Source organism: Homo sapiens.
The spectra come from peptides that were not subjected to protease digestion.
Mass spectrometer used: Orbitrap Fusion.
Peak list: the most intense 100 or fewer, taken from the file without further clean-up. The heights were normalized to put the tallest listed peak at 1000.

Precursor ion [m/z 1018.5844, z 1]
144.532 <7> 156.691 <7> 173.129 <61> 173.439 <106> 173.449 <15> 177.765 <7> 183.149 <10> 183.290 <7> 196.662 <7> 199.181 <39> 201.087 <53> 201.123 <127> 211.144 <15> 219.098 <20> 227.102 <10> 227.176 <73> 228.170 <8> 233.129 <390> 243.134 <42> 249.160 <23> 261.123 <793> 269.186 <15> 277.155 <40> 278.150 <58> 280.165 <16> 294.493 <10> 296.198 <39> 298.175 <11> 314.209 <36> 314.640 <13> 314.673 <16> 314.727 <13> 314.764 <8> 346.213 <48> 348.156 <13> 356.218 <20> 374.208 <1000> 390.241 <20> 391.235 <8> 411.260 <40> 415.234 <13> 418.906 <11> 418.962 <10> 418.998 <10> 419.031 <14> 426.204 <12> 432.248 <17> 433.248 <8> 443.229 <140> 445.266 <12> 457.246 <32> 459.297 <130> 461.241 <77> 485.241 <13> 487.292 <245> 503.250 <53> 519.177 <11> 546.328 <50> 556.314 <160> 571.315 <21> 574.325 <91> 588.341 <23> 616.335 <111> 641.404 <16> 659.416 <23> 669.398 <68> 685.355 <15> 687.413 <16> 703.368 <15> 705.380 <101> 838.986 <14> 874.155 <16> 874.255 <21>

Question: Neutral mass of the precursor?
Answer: Result 1017.577 Da; calc: (m/z − 1.00728) × 1.

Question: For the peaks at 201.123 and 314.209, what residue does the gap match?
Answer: gap=113.086; residue=leucine or isoleucine (L/I); residue mass=113.084

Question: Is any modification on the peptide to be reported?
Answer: Nope.

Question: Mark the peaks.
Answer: 556.314 is b5-H2O+; 201.123 is b2+; 705.380 is y6+; 574.325 is b5+; 669.398 is b6-H2O+; 173.129 is a2+; 201.087 is y2-H2O+; 546.328 is a5+; 411.260 is b4+; 314.209 is b3+; 659.416 is a6+; 219.098 is y2+; 687.413 is b6+; 445.266 is y4+

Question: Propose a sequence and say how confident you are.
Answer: SIIPYLLEA
Est. probability: 98%

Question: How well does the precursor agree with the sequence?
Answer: theoretical_mz=1018.5819; error=+2.4 ppm.

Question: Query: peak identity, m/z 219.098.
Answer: The signal at m/z 219.098 is annotated y2+: the last 2 residues (EA), charge 1+.

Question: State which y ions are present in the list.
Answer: y2, y4 and y6.